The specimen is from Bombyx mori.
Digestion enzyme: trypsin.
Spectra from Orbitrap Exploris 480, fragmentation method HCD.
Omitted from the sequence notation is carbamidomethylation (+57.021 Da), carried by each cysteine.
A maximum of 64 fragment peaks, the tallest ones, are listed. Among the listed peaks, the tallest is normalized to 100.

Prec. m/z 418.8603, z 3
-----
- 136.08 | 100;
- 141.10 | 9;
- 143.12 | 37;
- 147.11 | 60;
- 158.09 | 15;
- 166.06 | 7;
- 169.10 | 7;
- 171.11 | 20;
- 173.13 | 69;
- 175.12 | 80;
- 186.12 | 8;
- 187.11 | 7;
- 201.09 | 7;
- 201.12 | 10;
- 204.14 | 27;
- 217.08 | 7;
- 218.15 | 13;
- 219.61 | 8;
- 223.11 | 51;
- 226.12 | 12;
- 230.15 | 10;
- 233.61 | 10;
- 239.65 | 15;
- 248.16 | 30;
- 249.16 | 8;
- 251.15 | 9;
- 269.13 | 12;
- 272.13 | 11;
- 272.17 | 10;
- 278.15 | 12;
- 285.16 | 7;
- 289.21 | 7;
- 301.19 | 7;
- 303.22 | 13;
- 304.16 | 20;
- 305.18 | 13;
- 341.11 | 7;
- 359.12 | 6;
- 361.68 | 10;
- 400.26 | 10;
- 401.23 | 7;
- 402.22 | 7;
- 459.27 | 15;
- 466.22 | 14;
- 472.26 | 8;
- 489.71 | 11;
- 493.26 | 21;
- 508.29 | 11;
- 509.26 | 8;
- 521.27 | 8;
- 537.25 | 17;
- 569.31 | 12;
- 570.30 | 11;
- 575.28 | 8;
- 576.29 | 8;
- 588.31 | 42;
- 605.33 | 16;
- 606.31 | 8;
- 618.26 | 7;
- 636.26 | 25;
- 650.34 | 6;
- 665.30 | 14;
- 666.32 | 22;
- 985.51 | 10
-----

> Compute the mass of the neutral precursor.
The m/z less the proton mass (1.00728), all multiplied by 3, is 1253.559 Da.

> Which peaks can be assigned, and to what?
{"y1+": 147.11, "y2+": 204.14, "y3+": 305.18, "y8++": 489.71, "b4++": 272.13, "y2-H2O+": 186.12, "y2-NH3+": 187.11, "y9-H2O++": 537.25, "a2+": 249.16, "imm Y": 136.08}

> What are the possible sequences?
YIHEYDETGK
Confidence in the match: very strong, 99%

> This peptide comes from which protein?
Vitellogenin domain-containing protein (101743290, A0A8R2M810), residues 2768 to 2777.

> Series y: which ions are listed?
y1, y2, y3 and y8.

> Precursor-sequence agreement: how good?
The mass error is +2.1 ppm, as the calculated m/z is 418.8594.